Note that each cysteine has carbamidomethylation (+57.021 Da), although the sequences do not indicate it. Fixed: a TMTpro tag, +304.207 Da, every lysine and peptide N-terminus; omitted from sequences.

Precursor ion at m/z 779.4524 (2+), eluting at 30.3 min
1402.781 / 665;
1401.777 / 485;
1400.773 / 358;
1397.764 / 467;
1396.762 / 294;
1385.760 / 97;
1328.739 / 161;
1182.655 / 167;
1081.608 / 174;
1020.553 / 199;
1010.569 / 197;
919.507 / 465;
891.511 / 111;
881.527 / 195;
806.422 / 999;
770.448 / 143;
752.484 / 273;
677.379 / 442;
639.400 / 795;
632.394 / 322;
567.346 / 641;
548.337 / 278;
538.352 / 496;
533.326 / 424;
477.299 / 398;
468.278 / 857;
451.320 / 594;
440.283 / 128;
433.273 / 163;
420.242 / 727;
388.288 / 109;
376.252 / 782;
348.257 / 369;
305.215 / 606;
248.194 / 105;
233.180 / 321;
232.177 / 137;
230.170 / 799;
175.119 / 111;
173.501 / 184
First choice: ATAEEITSK
Confidence: 0.99
Other possibilities: -
PTMs: only the fixed ones | Molecular formula: C55[13C]14H118N12[15N]4O23 | Mass error: -0.3 ppm | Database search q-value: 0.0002 | Protein: 2,4-dienoyl-CoA reductase [(3E)-enoyl-CoA-producing], mitochondrial (Decr1, Q64591)
Peak assignments: y1 (451.320), y2 (538.352), y3 (639.400), y4 (752.484), y5 (881.527), y6 (1010.569), y7 (1081.608), y8 (1182.655), b1 (376.252), b2 (477.299), b3 (548.337), b4 (677.379), b5 (806.422), b6 (919.507), b7 (1020.553), a1 (348.257), a6 (891.511), precursor-H2O(2+) (770.448), intact tag (305.215)

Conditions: Source species: Rattus norvegicus. The sample: material: whole brain. The digestion used trypsin. How were the spectra acquired? On Orbitrap Fusion, using HCD.